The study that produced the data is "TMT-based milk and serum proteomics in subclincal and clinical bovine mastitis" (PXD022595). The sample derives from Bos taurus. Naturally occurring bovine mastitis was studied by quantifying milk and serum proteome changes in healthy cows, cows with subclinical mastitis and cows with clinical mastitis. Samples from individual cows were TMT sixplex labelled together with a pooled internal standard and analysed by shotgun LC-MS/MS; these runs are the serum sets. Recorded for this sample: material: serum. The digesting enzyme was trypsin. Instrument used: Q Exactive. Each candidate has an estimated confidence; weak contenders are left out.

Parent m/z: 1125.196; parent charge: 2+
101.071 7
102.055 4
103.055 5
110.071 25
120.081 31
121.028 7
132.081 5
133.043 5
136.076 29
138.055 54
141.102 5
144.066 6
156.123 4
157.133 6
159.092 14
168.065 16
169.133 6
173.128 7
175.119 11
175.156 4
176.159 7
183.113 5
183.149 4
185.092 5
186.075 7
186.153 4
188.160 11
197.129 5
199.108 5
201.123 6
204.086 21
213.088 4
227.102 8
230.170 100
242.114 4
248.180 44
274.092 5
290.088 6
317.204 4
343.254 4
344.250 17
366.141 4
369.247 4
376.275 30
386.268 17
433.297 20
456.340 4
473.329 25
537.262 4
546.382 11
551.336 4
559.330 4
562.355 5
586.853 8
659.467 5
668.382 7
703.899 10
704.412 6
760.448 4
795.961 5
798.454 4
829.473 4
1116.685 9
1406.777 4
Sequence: (tmt)-RPYTVAIAAYALALLGK(tmt) [99%]
Mods: a TMT 6/10/11-plex tag on the N-terminus and a TMT 6/10/11-plex tag on K17
Matched intensity: 38%
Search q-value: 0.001
Residues the ladder does not order: P2-A8
Marked peaks: 376.275 y1+ | 433.297 y2+ | 546.382 y3+ | 659.467 y4+ | 386.268 b1+ | 551.336 b8++ | 586.853 b9++ | 668.382 b10++ | 1406.777 b11+ | 703.899 b11++ | 760.448 b12++ | 795.961 b13++ | 829.473 b5-NH3+ | 1116.685 precursor-NH3++ | 369.247 internal ALAL | 136.076 immonium Y | 230.170 tag ion